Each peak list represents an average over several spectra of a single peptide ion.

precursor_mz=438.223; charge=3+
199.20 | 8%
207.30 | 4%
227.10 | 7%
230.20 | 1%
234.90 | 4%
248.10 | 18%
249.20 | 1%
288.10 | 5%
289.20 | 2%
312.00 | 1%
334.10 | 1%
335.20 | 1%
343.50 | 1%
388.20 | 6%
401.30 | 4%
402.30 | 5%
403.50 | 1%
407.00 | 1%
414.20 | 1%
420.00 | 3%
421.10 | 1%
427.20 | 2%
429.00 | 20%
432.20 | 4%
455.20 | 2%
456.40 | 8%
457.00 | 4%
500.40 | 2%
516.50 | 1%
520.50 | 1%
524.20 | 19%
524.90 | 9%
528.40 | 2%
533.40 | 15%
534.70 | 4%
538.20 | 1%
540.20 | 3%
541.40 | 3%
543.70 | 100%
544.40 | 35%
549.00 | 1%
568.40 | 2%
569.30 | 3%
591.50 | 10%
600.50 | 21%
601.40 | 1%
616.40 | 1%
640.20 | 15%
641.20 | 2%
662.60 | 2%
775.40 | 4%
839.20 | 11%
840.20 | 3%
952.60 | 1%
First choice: ILSSHPEWDTK
Reliability: very strong
Calculated monoisotopic mass: 1311.6459 Da; Intensity explained: 56%; Backbone bonds with an ion: 5 of 10; Protein's organism: Schizosaccharomyces pombe; Stretches of unproven order: P6-D9, T10-K11
Assignments: 199.20 -> a2; 227.10 -> b2; 248.10 -> y2; 388.20 -> y6^2; 401.30 -> b4; 457.00 -> y7^2; 524.20 -> b9-H2O^2; 533.40 -> b9^2; 534.70 -> y9-H2O^2; 543.70 -> y9^2; 591.50 -> y10-H2O^2; 600.50 -> y10^2; 775.40 -> y6

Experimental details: Taxon: Schizosaccharomyces pombe. Ion dissociation was performed by CID. Fragment tolerance: 0.5 m/z.